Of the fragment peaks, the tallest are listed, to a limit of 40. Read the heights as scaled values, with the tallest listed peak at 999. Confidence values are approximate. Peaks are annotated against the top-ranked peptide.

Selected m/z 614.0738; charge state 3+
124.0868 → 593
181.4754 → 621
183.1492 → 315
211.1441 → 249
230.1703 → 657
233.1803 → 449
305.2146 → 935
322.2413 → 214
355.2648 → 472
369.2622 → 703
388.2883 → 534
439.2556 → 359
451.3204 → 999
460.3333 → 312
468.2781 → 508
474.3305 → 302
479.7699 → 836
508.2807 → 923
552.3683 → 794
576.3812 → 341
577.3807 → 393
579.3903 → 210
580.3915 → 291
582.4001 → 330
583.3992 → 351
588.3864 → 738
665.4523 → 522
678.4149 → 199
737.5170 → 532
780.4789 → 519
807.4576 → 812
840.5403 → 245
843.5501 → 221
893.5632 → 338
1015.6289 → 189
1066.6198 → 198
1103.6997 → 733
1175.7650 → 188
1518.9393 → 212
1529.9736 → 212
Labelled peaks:
451.32 → y1
552.37 → y2
665.45 → y3
780.48 → y4
893.56 → y5
1103.70 → y7
737.52 → b1
369.26 → b1 2+
474.33 → b3 2+
1175.77 → b5
588.39 → b5 2+
439.26 → PIID internal
305.21 → whole tag
First choice: [TMTpro]-K[TMTpro]PIIDITK[TMTpro] - high
PTMs: a TMTpro tag on the N-terminus, a TMTpro tag on K1 and a TMTpro tag on K8 | Formula: C67[13C]21H153N13[15N]6O21 | Calculated mass: 1839.2015 Da | Precursor mass error: -1.1 ppm | Explained intensity: 41% | Bond coverage: 6 of 7 | Species: Mus musculus | Precursor neutral mass: 1839.200 Da | Order taken from the database: P2-I3

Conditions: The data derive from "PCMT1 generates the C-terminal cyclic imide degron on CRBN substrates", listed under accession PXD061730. The study's record names Homo sapiens and Mus musculus. Digestion: trypsin. Precursors were fragmented using HCD; instrument: Orbitrap Eclipse.